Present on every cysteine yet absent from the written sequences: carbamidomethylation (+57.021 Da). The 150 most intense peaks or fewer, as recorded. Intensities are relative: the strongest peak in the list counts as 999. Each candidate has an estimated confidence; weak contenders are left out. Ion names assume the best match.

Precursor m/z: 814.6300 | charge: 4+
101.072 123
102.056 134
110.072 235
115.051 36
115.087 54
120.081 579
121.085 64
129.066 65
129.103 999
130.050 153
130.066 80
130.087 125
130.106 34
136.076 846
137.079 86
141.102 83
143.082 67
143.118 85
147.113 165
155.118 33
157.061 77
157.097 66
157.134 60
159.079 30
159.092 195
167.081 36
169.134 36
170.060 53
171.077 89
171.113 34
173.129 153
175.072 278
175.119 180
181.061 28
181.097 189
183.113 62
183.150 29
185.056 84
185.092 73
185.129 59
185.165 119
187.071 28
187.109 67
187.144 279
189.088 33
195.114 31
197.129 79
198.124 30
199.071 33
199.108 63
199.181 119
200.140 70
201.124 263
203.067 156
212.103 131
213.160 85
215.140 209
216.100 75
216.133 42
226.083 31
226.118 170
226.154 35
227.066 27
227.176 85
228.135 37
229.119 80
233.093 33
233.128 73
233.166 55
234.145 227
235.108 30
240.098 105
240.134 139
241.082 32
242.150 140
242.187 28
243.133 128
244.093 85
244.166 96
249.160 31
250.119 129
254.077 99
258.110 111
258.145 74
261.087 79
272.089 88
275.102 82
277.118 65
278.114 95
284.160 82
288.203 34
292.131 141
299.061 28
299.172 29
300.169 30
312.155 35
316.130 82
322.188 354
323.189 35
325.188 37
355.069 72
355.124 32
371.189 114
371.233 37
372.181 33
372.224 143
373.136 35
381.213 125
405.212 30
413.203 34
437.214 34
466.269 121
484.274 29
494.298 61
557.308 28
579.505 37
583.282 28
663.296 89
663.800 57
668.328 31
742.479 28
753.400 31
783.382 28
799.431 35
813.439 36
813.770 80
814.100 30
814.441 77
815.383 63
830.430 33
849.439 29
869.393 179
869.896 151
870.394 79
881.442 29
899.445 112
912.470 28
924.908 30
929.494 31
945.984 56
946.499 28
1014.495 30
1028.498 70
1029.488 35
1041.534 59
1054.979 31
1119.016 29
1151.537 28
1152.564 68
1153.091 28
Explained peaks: 147.113: y1; 234.145: y2; 381.213: y3; 494.298: y4; 899.445: y7; 1028.498: y8; 583.282: y9++; 663.296: y10++; 869.393: y14++; 1054.979: y17++; 1119.016: y18++; 203.067: b2; 129.103: y1-H2O; 130.087: y1-NH3; 216.133: y2-H2O; 881.442: y7-H2O; 924.908: y15-H2O++; 185.056: b2-H2O; 272.089: b3-H2O; 373.136: b4-H2O; 175.072: a2; 413.203: internal-PSID; 557.308: internal-IWEK; 102.056: imm(E); 110.072: imm(H); 120.081: imm(F); 159.092: imm(W); 121.085: imm(F) isotope; 663.800: y10++ isotope; 869.896: y14++ isotope; 870.394: y14++ 2nd isotope
ID: DSSTSLIWEKIEEPSIDCHEFEELFSK - fairly confident
Modified residues: only the fixed ones; Formula: C144H215N33O51S; Calculated mass: 3254.4965 Da; Error: -1.7 ppm; Backbone bonds with an ion: 12 of 26; Residues whose order the peaks leave open: D1-S2, S3-E9, I11-E13, P14-D17, F21-E23

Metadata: Derived from Homo sapiens. Cleaved with trypsin. Note that fragmentation was by HCD.